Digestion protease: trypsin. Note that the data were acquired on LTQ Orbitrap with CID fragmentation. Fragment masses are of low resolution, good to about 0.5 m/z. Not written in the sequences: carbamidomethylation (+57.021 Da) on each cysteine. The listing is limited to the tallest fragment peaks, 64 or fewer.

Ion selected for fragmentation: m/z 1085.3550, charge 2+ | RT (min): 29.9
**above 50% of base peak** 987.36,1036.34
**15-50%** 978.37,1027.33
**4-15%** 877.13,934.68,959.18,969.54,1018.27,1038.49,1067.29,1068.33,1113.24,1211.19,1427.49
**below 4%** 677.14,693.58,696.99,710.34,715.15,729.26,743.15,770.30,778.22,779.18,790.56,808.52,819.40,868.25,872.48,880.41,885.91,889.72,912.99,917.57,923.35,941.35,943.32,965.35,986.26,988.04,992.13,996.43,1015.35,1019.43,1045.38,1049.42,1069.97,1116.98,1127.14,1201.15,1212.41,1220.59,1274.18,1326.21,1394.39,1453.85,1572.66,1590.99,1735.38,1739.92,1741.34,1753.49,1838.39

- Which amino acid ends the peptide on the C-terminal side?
  Lysine [K].

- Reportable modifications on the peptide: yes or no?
  The answer is yes: phosphorylation on S12 and phosphorylation on S13.

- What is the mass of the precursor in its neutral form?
  First m/z − 1.00728, then × 2: 2168.695 Da.

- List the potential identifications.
  GEDDYYTDGEES[Phospho]S[Phospho]DDGKK (prob. 99%)

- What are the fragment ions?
  743.15: b6, 877.13: y14++, 885.91: y15-H3PO4++, 934.68: y15++, 943.32: y16-H3PO4++, 959.18: b8, 992.13: y16++, 1036.34: parent-H3PO4++, 1113.24: y10-H3PO4, 1211.19: y10, 1274.18: b11, 1326.21: y11, 1427.49: y12, 1753.49: y14, 1838.39: b15

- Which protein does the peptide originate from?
  Cilia- and flagella-associated protein 97 (Cfap97, Q6ZPR1), residues 149 to 166.